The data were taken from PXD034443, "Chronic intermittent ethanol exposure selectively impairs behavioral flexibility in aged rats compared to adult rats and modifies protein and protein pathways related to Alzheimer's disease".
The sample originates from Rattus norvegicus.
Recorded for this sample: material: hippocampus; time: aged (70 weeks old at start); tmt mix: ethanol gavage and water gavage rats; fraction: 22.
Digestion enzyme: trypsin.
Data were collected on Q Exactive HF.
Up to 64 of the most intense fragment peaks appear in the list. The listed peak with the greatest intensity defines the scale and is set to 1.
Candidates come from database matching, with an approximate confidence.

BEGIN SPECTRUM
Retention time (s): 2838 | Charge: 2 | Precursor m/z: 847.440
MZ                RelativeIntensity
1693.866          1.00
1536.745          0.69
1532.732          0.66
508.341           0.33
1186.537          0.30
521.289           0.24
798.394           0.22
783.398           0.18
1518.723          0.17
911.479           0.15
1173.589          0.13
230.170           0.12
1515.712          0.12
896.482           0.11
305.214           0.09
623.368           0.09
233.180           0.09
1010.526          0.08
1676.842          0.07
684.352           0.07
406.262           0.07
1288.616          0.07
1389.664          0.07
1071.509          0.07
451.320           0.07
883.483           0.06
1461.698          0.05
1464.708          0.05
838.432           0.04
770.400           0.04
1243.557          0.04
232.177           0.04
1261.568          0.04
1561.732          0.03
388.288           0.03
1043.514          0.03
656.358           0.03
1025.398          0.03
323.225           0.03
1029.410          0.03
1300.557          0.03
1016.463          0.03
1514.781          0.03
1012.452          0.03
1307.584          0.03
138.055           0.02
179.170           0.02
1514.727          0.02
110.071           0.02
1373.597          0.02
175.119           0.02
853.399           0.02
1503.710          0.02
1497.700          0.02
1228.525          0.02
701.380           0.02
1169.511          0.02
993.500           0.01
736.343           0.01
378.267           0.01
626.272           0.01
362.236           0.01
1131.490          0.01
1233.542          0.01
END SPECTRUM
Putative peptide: [+304.2071]-TDYNLC[+57.0215]N[+0.9840]GK[+304.2071] [firm, 99%]
Elemental formula: C60[13C]14H118N14[15N]4O24S
Monoisotopic mass: 1692.8638 Da
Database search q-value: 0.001
Protein match: Calcium-dependent secretion activator 1 (Cadps, Q62717)
Location: 945-953
Species: Rattus norvegicus
Measured neutral mass: 1692.865 Da
Fragment matches: {"prec": 1693.866, "y2": 508.341, "b7": 1186.537, "b2": 521.289, "b4": 798.394, "y4": 783.398, "b5": 911.479, "y7": 1173.589, "y5": 896.482, "cleaved tag": 305.214, "y3": 623.368, "y6": 1010.526, "b3": 684.352, "b1": 406.262, "y8": 1288.616, "b6": 1071.509, "y1": 451.320, "a5": 883.483, "prec-H2O++": 838.432, "a4": 770.400, "b8": 1243.557, "a6": 1043.514, "a3": 656.358, "b7-NH3": 1169.511, "y6-NH3": 993.500, "a1": 378.267}